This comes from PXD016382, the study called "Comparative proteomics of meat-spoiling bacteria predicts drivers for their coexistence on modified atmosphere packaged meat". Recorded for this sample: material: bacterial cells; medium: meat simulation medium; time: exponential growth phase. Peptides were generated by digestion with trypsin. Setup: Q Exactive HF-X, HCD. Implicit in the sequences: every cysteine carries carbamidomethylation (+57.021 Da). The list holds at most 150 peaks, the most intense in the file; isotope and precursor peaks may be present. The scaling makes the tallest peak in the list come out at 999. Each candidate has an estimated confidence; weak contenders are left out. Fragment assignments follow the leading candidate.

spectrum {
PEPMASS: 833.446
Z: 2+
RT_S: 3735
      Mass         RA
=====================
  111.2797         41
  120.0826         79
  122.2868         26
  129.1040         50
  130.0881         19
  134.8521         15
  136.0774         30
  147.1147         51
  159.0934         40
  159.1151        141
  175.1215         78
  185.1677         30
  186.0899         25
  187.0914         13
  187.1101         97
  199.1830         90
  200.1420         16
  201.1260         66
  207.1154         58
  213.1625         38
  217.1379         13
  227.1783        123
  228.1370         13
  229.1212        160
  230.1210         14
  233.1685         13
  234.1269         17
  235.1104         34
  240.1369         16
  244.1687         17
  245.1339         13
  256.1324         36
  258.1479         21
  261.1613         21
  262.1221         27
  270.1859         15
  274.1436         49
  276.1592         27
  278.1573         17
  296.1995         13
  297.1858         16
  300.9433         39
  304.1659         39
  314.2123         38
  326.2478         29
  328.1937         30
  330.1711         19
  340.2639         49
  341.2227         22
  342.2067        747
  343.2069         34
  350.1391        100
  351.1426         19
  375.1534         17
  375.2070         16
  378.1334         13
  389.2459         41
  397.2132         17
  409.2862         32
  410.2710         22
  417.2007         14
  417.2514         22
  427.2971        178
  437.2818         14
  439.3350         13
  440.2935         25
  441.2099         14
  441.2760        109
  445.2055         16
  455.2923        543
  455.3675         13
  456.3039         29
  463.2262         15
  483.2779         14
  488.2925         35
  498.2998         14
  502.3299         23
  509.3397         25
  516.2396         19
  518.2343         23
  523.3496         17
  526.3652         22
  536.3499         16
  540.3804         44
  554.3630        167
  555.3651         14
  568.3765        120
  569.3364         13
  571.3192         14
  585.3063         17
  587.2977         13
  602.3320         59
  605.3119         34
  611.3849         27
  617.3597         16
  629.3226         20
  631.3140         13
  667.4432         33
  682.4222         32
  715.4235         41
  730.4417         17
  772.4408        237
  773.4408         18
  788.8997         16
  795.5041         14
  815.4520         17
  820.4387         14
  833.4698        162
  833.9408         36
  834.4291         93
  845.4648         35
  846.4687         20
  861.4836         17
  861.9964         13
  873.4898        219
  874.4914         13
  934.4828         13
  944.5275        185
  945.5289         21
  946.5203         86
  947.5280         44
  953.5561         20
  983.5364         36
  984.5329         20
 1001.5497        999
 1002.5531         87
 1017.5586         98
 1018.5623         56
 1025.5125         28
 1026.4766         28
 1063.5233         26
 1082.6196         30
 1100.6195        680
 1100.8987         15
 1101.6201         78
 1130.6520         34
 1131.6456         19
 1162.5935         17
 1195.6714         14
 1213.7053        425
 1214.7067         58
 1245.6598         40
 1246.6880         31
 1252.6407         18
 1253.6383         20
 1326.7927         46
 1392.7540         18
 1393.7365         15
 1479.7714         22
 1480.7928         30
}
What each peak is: y_1+ = 147.11; y_2+ = 276.16; y_3+ = 389.25; y_4+ = 502.33; y_5+ = 617.36; y_6+ = 730.44; y_7+ = 845.46; y_8+ = 946.52; y_9+ = 1017.56; y_10+ = 1130.65; y_11+ = 1245.66; y_12+ = 1392.75; y_13+ = 1479.77; b_2+ = 187.11; b_3+ = 274.14; y_1-H2O+ = 129.10; y_1-NH3+ = 130.09; y_2-H2O+ = 258.15; b_3-H2O+ = 256.13; b_5-H2O+ = 518.23; b_6-H2O+ = 631.31; a_2+ = 159.12; imm F = 120.08; y_7+ iso1 = 846.47; y_8+ iso1 = 947.53; y_9+ iso1 = 1018.56; y_10+ iso1 = 1131.65
Candidates, best first:
1. SVSFDLATDLDIIEK (90%)
Modifications: none
Elemental formula: C74H120N16O27
Calculated mass: 1664.8509 Da
Matched intensity: 13%
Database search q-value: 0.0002
Neutral mass: 1664.877 Da
Order not fixed by the main ion series: S1-V2